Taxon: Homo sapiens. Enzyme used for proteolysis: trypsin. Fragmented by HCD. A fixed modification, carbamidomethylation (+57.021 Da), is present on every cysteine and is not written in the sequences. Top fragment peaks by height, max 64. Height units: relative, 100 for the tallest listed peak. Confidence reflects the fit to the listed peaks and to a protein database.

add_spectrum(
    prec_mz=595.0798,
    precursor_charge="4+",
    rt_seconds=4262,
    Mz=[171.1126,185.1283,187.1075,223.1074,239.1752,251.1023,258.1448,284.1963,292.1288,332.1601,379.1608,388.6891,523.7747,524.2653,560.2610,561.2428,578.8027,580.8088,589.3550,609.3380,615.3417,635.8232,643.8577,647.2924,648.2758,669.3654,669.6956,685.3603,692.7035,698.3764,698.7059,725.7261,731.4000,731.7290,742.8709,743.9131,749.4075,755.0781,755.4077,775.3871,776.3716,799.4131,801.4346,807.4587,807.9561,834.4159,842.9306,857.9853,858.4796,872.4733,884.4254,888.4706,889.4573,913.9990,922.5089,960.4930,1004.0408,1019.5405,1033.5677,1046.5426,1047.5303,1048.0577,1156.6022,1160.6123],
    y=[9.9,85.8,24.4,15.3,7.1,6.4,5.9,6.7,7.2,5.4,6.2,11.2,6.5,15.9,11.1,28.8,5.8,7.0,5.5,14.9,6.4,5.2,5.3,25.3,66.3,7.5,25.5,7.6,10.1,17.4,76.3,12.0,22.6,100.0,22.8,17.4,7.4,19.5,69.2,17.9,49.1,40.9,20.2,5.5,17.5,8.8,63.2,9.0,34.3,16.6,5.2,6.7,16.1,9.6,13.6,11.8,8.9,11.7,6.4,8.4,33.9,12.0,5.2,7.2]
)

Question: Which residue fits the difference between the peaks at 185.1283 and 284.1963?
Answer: Difference 99.0680, in line with valine (V) (residue mass 99.0684).

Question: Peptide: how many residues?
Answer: It contains 21 residues.

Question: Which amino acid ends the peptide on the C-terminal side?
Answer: R (arginine).

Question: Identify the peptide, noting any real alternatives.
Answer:
#1 IAVSYQTKVNLLSAIKSPCQ[Deamidated]R [99%]

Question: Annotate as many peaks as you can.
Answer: int(AV) = 171.1126; b2 = 185.1283; int(VS) = 187.1075; int(SY-CO) = 223.1074; int(SY) = 251.1023; int(AVS) = 258.1448; b3 = 284.1963; int(YQ) = 292.1288; int(SYQ) = 379.1608; y6 2+ = 388.6891; y9 2+ = 524.2653; y4 = 561.2428; y10 2+ = 580.8088; y16 3+ = 615.3417; y5 = 648.2758; y17 3+ = 669.6956; y12-H2O 2+ = 685.3603; y18 3+ = 698.7059; y19 3+ = 731.7290; y13 2+ = 743.9131; y20 3+ = 755.4077; y6 = 776.3716; y14 2+ = 807.9561; y15 2+ = 858.4796; y7 = 889.4573; y16-NH3 2+ = 913.9990; y16 2+ = 922.5089; y8 = 960.4930; y17 2+ = 1004.0408; y9 = 1047.5303; y10 = 1160.6123